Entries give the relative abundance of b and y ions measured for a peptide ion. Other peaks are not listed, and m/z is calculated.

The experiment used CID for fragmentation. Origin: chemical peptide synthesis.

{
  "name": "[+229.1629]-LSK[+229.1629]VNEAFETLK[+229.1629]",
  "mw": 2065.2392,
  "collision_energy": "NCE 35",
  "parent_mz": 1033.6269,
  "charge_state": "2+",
  "ms2": {"343.254": [111, "b1"], "376.276": [736, "y1"], "430.286": [42, "b2"], "489.360": [250, "y2"], "565.353": [55, "b6²⁺"], "590.407": [791, "y3"], "600.871": [55, "b7²⁺"], "674.405": [153, "b8²⁺"], "719.450": [305, "y4"], "738.927": [236, "b9²⁺"], "787.544": [486, "b3"], "789.451": [319, "b10²⁺"], "818.987": [166, "y10²⁺"], "845.993": [278, "b11²⁺"], "862.503": [819, "y11²⁺"], "866.518": [278, "y5"], "886.613": [458, "b4"], "937.556": [694, "y6"], "1000.656": [708, "b5"], "1066.598": [222, "y7"], "1129.698": [833, "b6"], "1180.641": [569, "y8"], "1200.735": [319, "b7"], "1279.710": [347, "y9"], "1347.804": [361, "b8"], "1476.846": [999, "b9"], "1577.894": [333, "b10"], "1636.967": [222, "y10"], "1690.978": [555, "b11"], "1724.000": [236, "y11"]}
}

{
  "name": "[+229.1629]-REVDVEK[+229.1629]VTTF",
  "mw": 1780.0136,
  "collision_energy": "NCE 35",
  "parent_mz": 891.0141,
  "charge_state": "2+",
  "ms2": {"386.271": [70, "b1"], "515.314": [50, "b2"], "614.382": [60, "b3"], "633.861": [20, "y9²⁺"], "657.893": [250, "b7²⁺"], "698.382": [70, "y10²⁺"], "707.427": [300, "b8²⁺"], "729.409": [999, "b4"], "757.951": [230, "b9²⁺"], "808.475": [240, "b10²⁺"], "824.508": [230, "y5"], "828.478": [90, "b5"], "953.551": [70, "y6"], "957.520": [180, "b6"], "1052.619": [909, "y7"], "1167.646": [70, "y8"], "1266.714": [60, "y9"], "1395.757": [80, "y10"], "1413.847": [10, "b8"]}
}

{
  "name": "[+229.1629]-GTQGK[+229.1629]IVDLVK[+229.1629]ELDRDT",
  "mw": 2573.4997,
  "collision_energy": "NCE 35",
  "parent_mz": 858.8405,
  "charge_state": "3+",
  "ms2": {"391.194": [174, "y3"], "465.792": [63, "b5²⁺"], "506.221": [32, "y4"], "516.298": [48, "b3"], "522.334": [63, "b6²⁺"], "553.306": [16, "y7²⁺"], "571.869": [79, "b7²⁺"], "573.319": [32, "b4"], "602.840": [48, "y8²⁺"], "619.305": [95, "y5"], "629.382": [381, "b8²⁺"], "659.382": [602, "y9²⁺"], "685.924": [95, "b9²⁺"], "716.896": [32, "y10²⁺"], "735.458": [111, "b10²⁺"], "748.347": [79, "y6"], "766.430": [174, "y11²⁺"], "822.972": [79, "y12²⁺"], "914.087": [63, "b11²⁺"], "930.577": [32, "b5"], "978.608": [270, "b12²⁺"], "1001.601": [16, "y13²⁺"], "1030.112": [32, "y14²⁺"], "1035.151": [48, "b13²⁺"], "1043.661": [95, "b6"], "1092.664": [999, "b14²⁺"], "1094.141": [301, "y15²⁺"], "1105.605": [63, "y7"], "1142.730": [63, "b7"], "1144.665": [32, "y16²⁺"], "1170.714": [32, "b15²⁺"], "1204.673": [32, "y8"], "1257.757": [428, "b8"], "1317.758": [127, "y9"], "1432.785": [32, "y10"], "1469.909": [16, "b10"], "1531.853": [16, "y11"]}
}

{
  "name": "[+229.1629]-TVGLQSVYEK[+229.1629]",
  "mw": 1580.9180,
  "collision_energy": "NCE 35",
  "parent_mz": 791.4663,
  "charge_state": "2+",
  "ms2": {"331.218": [420, "b1"], "376.276": [609, "y1"], "430.286": [390, "b2"], "487.308": [659, "b3"], "491.774": [10, "y6²⁺"], "505.318": [300, "y2"], "600.392": [719, "b4"], "626.361": [10, "y9²⁺"], "668.382": [999, "y3"], "728.450": [809, "b5"], "767.450": [350, "y4"], "815.482": [420, "b6"], "854.482": [859, "y5"], "914.551": [470, "b7"], "982.541": [509, "y6"], "1077.614": [360, "b8"], "1095.625": [240, "y7"], "1152.646": [829, "y8"], "1206.657": [490, "b9"], "1251.715": [509, "y9"]}
}

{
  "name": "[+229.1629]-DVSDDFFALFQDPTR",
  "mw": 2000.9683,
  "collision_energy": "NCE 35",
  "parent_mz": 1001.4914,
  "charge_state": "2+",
  "ms2": {"345.197": [220, "b1"], "373.219": [559, "y3"], "444.266": [150, "b2"], "488.246": [20, "y4"], "531.298": [160, "b3"], "616.305": [50, "y5"], "646.325": [939, "b4"], "761.352": [629, "b5"], "763.373": [110, "y6"], "829.396": [20, "y14²⁺"], "876.457": [90, "y7"], "908.420": [80, "b6"], "947.495": [120, "y8"], "1055.488": [130, "b7"], "1094.563": [70, "y9"], "1126.525": [160, "b8"], "1239.609": [160, "b9"], "1241.631": [629, "y10"], "1356.658": [999, "y11"], "1386.678": [80, "b10"], "1471.685": [120, "y12"], "1514.736": [60, "b11"], "1558.717": [140, "y13"], "1629.763": [689, "b12"], "1657.786": [90, "y14"], "1827.864": [20, "b14"]}
}

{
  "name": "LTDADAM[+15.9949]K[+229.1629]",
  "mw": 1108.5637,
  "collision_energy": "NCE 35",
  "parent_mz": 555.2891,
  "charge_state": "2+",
  "ms2": {"215.139": [60, "b2"], "330.166": [120, "b3"], "355.191": [70, "y4²⁺"], "376.276": [549, "y1"], "390.710": [40, "y5²⁺"], "401.203": [120, "b4"], "448.223": [300, "y6²⁺"], "498.747": [210, "y7²⁺"], "516.230": [390, "b5"], "523.311": [999, "y2"], "587.267": [200, "b6"], "594.348": [490, "y3"], "709.375": [440, "y4"], "734.303": [160, "b7"], "780.412": [160, "y5"], "895.439": [160, "y6"], "996.487": [20, "y7"]}
}

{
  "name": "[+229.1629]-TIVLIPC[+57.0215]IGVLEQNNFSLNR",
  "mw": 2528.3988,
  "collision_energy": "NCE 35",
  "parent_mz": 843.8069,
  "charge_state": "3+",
  "ms2": {"289.162": [50, "y2"], "375.698": [150, "y6²⁺"], "402.246": [40, "y3"], "444.302": [30, "b2"], "489.278": [300, "y4"], "496.749": [20, "y8²⁺"], "543.370": [50, "b3"], "561.270": [20, "y9²⁺"], "617.812": [20, "y10²⁺"], "636.346": [90, "y5"], "656.454": [150, "b4"], "667.347": [30, "y11²⁺"], "695.857": [30, "y12²⁺"], "750.389": [110, "y6"], "752.399": [70, "y13²⁺"], "769.539": [999, "b5"], "832.415": [80, "y14²⁺"], "864.432": [150, "y7"], "866.591": [50, "b6"], "880.941": [250, "y15²⁺"], "937.483": [30, "y16²⁺"], "992.491": [130, "y8"], "994.025": [50, "y17²⁺"], "1026.622": [40, "b7"], "1043.559": [30, "y18²⁺"], "1100.101": [20, "y19²⁺"], "1121.533": [190, "y9"], "1139.706": [40, "b8"], "1196.727": [50, "b9"], "1234.617": [40, "y10"], "1295.796": [40, "b10"], "1333.686": [10, "y11"], "1408.880": [10, "b11"]}
}

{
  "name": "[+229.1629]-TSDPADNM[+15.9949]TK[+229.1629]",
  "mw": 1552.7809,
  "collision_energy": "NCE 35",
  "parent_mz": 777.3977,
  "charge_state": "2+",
  "ms2": {"376.276": [29, "y1"], "418.250": [29, "b2"], "533.277": [999, "b3"], "738.402": [228, "y4"], "816.394": [342, "b6"], "1021.519": [657, "y7"]}
}

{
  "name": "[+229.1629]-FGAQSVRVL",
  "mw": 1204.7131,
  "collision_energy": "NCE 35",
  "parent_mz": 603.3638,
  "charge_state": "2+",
  "ms2": {"231.170": [30, "y2"], "351.219": [70, "y6²⁺"], "377.239": [120, "b1"], "387.271": [40, "y3"], "434.260": [70, "b2"], "486.340": [40, "y4"], "488.282": [999, "b7²⁺"], "505.297": [100, "b3"], "537.817": [180, "b8²⁺"], "573.372": [50, "y5"], "633.356": [150, "b4"], "701.430": [60, "y6"], "720.388": [150, "b5"], "772.468": [50, "y7"], "819.456": [130, "b6"], "829.489": [250, "y8"], "975.557": [10, "b7"]}
}